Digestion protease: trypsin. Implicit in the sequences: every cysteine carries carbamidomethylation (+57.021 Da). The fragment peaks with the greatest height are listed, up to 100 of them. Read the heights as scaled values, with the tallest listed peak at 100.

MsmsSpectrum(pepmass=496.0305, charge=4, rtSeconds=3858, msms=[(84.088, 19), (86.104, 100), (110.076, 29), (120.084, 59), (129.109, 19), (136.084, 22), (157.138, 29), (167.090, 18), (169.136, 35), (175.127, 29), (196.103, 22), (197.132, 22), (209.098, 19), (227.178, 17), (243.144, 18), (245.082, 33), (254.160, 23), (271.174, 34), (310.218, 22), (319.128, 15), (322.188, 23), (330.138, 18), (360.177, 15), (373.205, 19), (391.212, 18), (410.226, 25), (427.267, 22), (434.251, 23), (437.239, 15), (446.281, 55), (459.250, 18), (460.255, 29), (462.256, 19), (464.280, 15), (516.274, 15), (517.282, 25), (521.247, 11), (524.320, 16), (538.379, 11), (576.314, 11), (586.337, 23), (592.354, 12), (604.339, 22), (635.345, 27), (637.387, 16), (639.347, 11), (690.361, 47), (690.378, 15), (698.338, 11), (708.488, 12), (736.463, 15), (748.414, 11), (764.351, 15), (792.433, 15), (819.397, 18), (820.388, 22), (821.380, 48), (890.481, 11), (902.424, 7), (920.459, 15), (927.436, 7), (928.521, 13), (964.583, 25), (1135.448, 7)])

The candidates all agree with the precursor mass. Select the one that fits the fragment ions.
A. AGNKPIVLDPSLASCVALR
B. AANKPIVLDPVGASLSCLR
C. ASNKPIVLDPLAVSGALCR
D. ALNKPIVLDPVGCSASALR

D, sequence ALNKPIVLDPVGCSASALR.

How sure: 0.99
Explained peaks: 157.138 [a2]; 271.174 [a3]; 410.226 [b4-NH3]; 427.267 [b4]; 446.281 [y4]; 524.320 [b5]; 586.337 [y6-H2O]; 604.339 [y6]; 637.387 [b6]; 736.463 [b7]; 764.351 [y7]; 821.380 [y8]; 890.481 [y17-NH3^2+]; 902.424 [y9-H2O]; 920.459 [y9]; 964.583 [b9]